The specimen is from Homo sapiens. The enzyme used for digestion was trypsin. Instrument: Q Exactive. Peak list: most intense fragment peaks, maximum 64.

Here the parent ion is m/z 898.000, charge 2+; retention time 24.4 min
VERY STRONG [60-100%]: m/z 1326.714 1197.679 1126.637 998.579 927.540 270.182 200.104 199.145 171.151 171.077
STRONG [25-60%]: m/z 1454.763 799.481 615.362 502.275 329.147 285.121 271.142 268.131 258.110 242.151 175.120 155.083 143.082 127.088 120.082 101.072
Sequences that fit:
#1 VVAAQEAQAQAILQQAR - 0.99
Chemical formula: C76H131N25O25 | Bonds covered: 11 of 16 | Protein match: Collagen alpha-2(XI) chain (COL11A2, P13942) | Residues: 466-482 | Protein's organism: Homo sapiens | Residues whose order the peaks leave open: A4-Q5, A11-I12, Q14-A16
Fragment matches:
imm Q: 101.072
internal-AA: 143.082
a2+: 171.151
y1+: 175.120
b2+: 199.145
internal-AQ: 200.104
internal-LQ: 242.151
internal-QE: 258.110
b3+: 270.182
internal-AAQ: 271.142
internal-AQE: 329.147
y4+: 502.275
y5+: 615.362
y7+: 799.481
y8+: 927.540
y9+: 998.579
y10+: 1126.637
y11+: 1197.679
y12+: 1326.714